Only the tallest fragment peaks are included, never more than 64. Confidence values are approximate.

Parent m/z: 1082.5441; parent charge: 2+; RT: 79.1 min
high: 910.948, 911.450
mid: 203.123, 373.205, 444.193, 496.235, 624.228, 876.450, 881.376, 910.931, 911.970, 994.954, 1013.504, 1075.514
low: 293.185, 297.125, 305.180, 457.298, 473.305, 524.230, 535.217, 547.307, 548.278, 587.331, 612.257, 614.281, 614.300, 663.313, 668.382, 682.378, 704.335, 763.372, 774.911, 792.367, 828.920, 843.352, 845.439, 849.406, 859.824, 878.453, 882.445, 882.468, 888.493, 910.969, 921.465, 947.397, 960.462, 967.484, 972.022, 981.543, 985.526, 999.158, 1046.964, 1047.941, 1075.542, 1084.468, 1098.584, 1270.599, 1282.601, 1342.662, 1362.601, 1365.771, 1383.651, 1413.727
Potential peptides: {"MVIPGGIDVNTYLQKP[Oxidation]SQGM": "55%", "MVIPGGIDVNTYLQKPSQGM[Oxidation]": "5%"}
Annotated peaks (best match):
a2 203.123
y5 535.217
y6 663.313
b7 668.382
b9 882.468
y17^2+ 910.948
y17^2+ iso1 911.450
y18^2+ 967.484
y11 1282.601

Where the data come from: In terms of species, the sample is from Homo sapiens. Sample details: material: cerebral cortex; clinical group: chronic traumatic encephalopathy; extract: sarkosyl-insoluble fraction. The proteins had been digested by trypsin. The measurements were made on timsTOF Pro.